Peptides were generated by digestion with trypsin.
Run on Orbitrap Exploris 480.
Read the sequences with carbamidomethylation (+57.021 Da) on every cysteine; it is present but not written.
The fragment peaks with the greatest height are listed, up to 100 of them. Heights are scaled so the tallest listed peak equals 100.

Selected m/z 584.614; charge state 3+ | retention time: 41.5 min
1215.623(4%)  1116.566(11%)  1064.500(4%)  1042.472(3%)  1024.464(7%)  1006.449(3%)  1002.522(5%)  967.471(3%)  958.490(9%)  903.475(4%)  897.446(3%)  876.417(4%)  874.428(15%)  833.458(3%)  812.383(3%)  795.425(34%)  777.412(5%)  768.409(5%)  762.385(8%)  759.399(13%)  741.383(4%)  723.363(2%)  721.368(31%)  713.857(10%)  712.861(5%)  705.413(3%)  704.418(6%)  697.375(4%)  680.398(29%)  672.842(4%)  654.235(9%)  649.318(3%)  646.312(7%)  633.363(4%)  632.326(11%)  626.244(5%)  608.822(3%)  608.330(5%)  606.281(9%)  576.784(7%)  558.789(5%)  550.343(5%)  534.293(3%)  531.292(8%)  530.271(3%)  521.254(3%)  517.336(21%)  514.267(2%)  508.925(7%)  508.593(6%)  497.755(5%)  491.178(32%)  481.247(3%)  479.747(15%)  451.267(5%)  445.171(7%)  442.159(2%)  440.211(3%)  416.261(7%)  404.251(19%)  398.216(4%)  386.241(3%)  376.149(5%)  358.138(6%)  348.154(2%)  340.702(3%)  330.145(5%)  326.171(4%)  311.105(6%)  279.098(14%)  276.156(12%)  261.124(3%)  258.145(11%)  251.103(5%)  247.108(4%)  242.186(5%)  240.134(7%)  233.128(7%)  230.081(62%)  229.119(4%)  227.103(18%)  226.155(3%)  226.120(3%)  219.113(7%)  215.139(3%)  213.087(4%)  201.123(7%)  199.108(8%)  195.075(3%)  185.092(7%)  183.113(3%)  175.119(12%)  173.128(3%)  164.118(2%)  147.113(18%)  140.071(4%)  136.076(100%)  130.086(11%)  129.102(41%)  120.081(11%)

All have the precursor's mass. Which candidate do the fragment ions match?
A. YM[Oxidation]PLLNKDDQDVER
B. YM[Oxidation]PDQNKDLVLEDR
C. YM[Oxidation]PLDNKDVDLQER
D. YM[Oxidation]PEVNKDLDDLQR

The peptide is YM[Oxidation]PEVNKDLDDLQR (D). Matches among the b and y ions: 5 for A, 4 for B, 9 for C and 14 for D.

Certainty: confident, 99%
Assignments:
ion	m/z
y1	175.119
y3	416.261
y4	531.292
y5	646.312
y6	759.399
y7	874.428
y8	1002.522
y9	1116.566
y9^2	558.789
y10	1215.623
y10^2	608.330
y11^2	672.842
y12^2	721.368
y12^3	481.247
b2	311.105
y4-NH3	514.267
y6-H2O	741.383
y12-NH3^2	712.861
b2-CH4SO	247.108
precursor^2	876.417
internal-PEV	326.171
internal-PEVN	440.211
immonium Y	136.076
Another precursor seems to contribute: ELKTAESPEAM[Oxidation]VYLR, charge 3, m/z 584.97; its peaks: y3 451.267, y5 697.375, y6 768.409, y7 897.446